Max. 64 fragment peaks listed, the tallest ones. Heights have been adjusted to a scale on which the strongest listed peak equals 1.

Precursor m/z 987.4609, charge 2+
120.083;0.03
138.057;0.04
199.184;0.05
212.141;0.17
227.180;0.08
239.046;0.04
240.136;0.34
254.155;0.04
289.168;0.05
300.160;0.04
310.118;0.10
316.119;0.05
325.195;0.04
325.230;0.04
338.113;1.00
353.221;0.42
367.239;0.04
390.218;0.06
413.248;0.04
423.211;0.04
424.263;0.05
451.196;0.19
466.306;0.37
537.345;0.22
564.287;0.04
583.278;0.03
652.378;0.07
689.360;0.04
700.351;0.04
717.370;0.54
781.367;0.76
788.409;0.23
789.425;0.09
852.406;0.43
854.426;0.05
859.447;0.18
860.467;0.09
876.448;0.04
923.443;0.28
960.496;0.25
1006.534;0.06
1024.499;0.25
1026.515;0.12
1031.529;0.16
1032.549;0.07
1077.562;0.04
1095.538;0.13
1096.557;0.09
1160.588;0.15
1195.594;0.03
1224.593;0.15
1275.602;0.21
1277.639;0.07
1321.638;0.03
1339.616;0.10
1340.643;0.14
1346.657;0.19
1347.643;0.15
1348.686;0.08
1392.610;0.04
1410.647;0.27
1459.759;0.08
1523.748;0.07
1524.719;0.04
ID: S[Phospho]AVLLADEATAAPM[Oxidation]FTNR
Conf.: 99%
Modifications: phosphorylation on S1 and oxidation on M14; Molecular formula: C81H133N22O31PS; Monoisotopic mass: 1972.8965 Da; Precursor error: +5.4 ppm; Explained intensity: 71%; Bonds covered: 13 of 17; Neutral mass: 1972.907 Da; Residues whose order the peaks leave open: S1-A2, P13-F15, N17-R18
Explained peaks:
120.083;0.03 [Imm-F]
138.057;0.04 [?]
199.184;0.05 [int(LL-CO)]
212.141;0.17 [?]
227.180;0.08 [int(LL)]
239.046;0.04 [b2+]
240.136;0.34 [b3-H3PO4+]
254.155;0.04 [?]
289.168;0.05 [y2+]
300.160;0.04 [int(LAD)]
310.118;0.10 [a3+]
316.119;0.05 [int(ADE)]
325.195;0.04 [?]
325.230;0.04 [?]
338.113;1.00 [b3+]
353.221;0.42 [b4-H3PO4+]
367.239;0.04 [?]
390.218;0.06 [y3+]
413.248;0.04 [?]
423.211;0.04 [?]
424.263;0.05 [?]
451.196;0.19 [b4+]
466.306;0.37 [b5-H3PO4+]
537.345;0.22 [b6-H3PO4+]
564.287;0.04 [b5+]
583.278;0.03 [?]
652.378;0.07 [b7-H3PO4+]
689.360;0.04 [?]
700.351;0.04 [?]
717.370;0.54 [?]
781.367;0.76 [y6+]
788.409;0.23 [y7-CH4SO+]
789.425;0.09 [?]
852.406;0.43 [y7+]
854.426;0.05 [?]
859.447;0.18 [y16-H2O++]
860.467;0.09 [?]
876.448;0.04 [?]
923.443;0.28 [y8+]
960.496;0.25 [y9-CH4SO+]
1006.534;0.06 [?]
1024.499;0.25 [y9+]
1026.515;0.12 [?]
1031.529;0.16 [?]
1032.549;0.07 [?]
1077.562;0.04 [?]
1095.538;0.13 [y10+]
1096.557;0.09 [?]
1160.588;0.15 [y11-CH4SO+]
1195.594;0.03 [?]
1224.593;0.15 [y11+]
1275.602;0.21 [y12-CH4SO+]
1277.639;0.07 [?]
1321.638;0.03 [?]
1339.616;0.10 [y12+]
1340.643;0.14 [?]
1346.657;0.19 [?]
1347.643;0.15 [?]
1348.686;0.08 [?]
1392.610;0.04 [y13-H2O+]
1410.647;0.27 [y13+]
1459.759;0.08 [?]
1523.748;0.07 [y14+]
1524.719;0.04 [?]

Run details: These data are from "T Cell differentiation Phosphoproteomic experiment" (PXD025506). Organism(s): Mus musculus. The study asks how T cell receptor, TGF-beta receptor and IL-6 receptor signals combine to shape early kinase signalling during regulatory T cell versus Th17 induction. D10.G4.1 mouse CD4+ T cells were left unactivated or stimulated for 10 min with combinations of CD3/CD28 beads, TGF-beta1 and IL-6 (four biological replicates), and phosphopeptides were quantified label-free. Conditions of this sample: strain: D10.G4.1 T cell line; material: CD4+ T cells; time: 10 min; medium: RPMI 1640 with 10% fetal bovine serum and IL-2; extract: Fe-NTA phosphopeptide enrichment of tryptic digest. Protease: trypsin. Run on Q Exactive HF.